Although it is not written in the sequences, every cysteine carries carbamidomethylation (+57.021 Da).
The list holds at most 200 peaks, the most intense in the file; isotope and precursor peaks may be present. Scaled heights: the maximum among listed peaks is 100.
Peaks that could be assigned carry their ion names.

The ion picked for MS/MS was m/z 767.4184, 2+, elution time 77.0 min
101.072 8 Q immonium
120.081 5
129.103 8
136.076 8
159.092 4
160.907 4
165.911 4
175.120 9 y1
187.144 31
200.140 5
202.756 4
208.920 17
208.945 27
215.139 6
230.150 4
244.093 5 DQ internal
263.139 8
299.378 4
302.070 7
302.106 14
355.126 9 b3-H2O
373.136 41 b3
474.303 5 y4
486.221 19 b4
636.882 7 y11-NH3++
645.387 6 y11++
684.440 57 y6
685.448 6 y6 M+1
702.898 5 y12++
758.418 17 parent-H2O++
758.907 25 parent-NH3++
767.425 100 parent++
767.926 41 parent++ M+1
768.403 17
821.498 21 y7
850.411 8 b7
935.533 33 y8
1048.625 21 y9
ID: EDQILNHPLSVIR
Probability correct: 90%
Mods: none; Formula: C67H112N20O21; Theoretical neutral mass: 1532.8311 Da; Mass error: -5.8 ppm; Matched intensity: 72%; Bonds covered: 9 of 12; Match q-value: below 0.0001; From protein: Acetolactate synthase large subunit (BSQ49_01410, A0A3Q8CL59); Protein's organism: Liquorilactobacillus hordei; Precursor neutral mass: 1532.822 Da; Order taken from the database: P8-L9, S10-I12

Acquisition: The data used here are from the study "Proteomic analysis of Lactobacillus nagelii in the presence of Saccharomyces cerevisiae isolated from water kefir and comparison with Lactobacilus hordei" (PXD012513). The sample: organism: Liquorilactobacillus hordei; strain: TMW 1.1822; material: whole culture cells; treatment: none (single culture); time: 10 hour; medium: water kefir medium. Proteolysis was carried out with trypsin. Peptides were fragmented with HCD and the spectra were recorded on Q Exactive HF.